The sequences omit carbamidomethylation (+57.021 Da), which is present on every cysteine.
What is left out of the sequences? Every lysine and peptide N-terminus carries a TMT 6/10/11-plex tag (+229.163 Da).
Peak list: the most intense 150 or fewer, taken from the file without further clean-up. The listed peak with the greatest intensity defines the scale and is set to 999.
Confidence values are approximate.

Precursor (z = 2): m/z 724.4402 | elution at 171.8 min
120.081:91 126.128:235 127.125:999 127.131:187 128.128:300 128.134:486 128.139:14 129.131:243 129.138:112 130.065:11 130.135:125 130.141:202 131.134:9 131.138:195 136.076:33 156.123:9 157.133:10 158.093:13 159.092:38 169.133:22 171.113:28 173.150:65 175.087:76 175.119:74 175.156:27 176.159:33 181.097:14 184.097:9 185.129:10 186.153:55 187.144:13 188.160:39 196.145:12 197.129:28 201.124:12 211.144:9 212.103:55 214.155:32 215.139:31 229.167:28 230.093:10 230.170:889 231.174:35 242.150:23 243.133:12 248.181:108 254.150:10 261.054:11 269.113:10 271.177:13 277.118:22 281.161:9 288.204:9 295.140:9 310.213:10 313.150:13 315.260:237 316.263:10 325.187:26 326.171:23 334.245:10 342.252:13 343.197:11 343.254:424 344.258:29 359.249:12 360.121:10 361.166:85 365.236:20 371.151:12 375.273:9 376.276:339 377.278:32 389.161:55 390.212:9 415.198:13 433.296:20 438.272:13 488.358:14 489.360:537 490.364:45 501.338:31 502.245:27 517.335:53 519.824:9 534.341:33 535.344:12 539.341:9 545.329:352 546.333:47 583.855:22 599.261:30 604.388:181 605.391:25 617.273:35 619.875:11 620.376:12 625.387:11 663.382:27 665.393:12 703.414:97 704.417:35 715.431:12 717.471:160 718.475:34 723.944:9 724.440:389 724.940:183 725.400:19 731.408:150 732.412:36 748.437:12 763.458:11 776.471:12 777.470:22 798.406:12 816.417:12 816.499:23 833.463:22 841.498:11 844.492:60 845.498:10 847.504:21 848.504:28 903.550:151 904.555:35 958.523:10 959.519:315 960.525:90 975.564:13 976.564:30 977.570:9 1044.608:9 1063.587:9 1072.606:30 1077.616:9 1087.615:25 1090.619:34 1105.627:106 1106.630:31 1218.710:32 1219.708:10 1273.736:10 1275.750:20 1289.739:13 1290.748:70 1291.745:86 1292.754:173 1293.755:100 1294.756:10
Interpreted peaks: 376.276 is y1, 489.360 is y2, 604.388 is y3, 717.471 is y4, 903.550 is y5, 1105.627 is y6, 343.254 is b1, 545.329 is b2, 731.408 is b3, 844.492 is b4, 959.519 is b5, 1072.606 is b6, 359.249 is y1-NH3, 1087.615 is y6-H2O, 315.260 is a1, 517.335 is a2, 703.414 is a3, 816.499 is a4, 1044.608 is a6, 715.431 is parent-H2O^2, 724.440 is parent^2, 361.166 is int W[Oxidation]W-CO, 389.161 is int W[Oxidation]W, 415.198 is int WLD, 502.245 is int W[Oxidation]WL, 617.273 is int W[Oxidation]WLD, 159.092 is W immonium, 230.170 is whole tag, 126.128 is tag reporter, 127.125 is tag reporter, 127.131 is tag reporter, 128.128 is tag reporter, 128.134 is tag reporter, 128.139 is tag reporter, 129.131 is tag reporter, 129.138 is tag reporter, 130.135 is tag reporter, 130.141 is tag reporter, 131.134 is tag reporter, 131.138 is tag reporter, 231.174 is whole tag M+1, 316.263 is a1 M+1, 344.258 is b1 M+1, 377.278 is y1 M+1, 490.364 is y2 M+1, 546.333 is b2 M+1, 605.391 is y3 M+1, 704.417 is a3 M+1, 718.475 is y4 M+1, 724.940 is parent^2 M+1, 732.412 is b3 M+1, 845.498 is b4 M+1, 904.555 is y5 M+1, 960.525 is b5 M+1, 1106.630 is y6 M+1
First choice: LW[Oxidation]WLDLK (90%)
Mods: oxidation on W2 | Formula: C66[13C]8H112N12[15N]2O15 | Error: +1.2 ppm | Intensity explained: 79% | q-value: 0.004 | Protein's organism: Homo sapiens | Observed mass: 1446.866 Da

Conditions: Taxonomy: Homo sapiens. Recorded for this sample: material: lung tissue; clinical group: never-smoker lung adenocarcinoma without EGFR or ALK alteration; extract: tryptic peptides, high-pH reversed-phase fraction, global proteome; fraction: 5. enzyme=trypsin. For these measurements the instrument was Q Exactive and fragmentation was done by HCD.